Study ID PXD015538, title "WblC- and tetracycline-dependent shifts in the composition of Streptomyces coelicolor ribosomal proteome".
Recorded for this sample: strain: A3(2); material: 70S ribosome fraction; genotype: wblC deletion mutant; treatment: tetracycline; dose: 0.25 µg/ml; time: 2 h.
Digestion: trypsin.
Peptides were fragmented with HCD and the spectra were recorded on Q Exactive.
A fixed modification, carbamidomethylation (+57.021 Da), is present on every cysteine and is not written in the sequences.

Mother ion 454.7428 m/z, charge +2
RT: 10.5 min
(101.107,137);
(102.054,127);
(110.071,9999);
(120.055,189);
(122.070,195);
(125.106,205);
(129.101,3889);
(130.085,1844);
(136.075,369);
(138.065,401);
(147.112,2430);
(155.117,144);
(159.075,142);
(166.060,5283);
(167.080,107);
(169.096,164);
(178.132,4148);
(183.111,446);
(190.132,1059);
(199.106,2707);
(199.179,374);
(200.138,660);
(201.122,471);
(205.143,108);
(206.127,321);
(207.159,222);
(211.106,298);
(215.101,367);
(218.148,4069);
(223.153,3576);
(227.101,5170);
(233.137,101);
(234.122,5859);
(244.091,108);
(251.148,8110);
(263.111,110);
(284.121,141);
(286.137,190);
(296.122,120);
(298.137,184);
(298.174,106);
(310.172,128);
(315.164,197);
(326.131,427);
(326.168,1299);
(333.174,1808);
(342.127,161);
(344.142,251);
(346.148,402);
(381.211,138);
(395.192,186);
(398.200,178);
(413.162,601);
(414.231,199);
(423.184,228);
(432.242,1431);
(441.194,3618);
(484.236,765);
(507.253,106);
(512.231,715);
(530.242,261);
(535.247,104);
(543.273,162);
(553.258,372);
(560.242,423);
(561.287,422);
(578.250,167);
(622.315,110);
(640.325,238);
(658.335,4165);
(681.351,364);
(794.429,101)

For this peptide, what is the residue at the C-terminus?
Lysine, K.

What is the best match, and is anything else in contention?
LHPEVDAK (prob. 99%)

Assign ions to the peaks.
101.107 imm K
102.054 imm E
110.071 imm H
129.101 y1-H2O
130.085 y1-NH3
147.112 y1
199.106 int. PE-CO
200.138 y2-H2O
201.122 y2-NH3
215.101 int. VD
218.148 y2
223.153 a2
227.101 int. PE
233.137 b2-H2O
251.148 b2
286.137 int. VDA
315.164 y3-H2O
326.131 int. EVD-H2O
326.168 int. PEV
333.174 y3
344.142 int. EVD
398.200 y7++
414.231 y4-H2O
432.242 y4
441.194 int. PEVD
512.231 int. PEVDA
543.273 y5-H2O
561.287 y5
640.325 y6-H2O
658.335 y6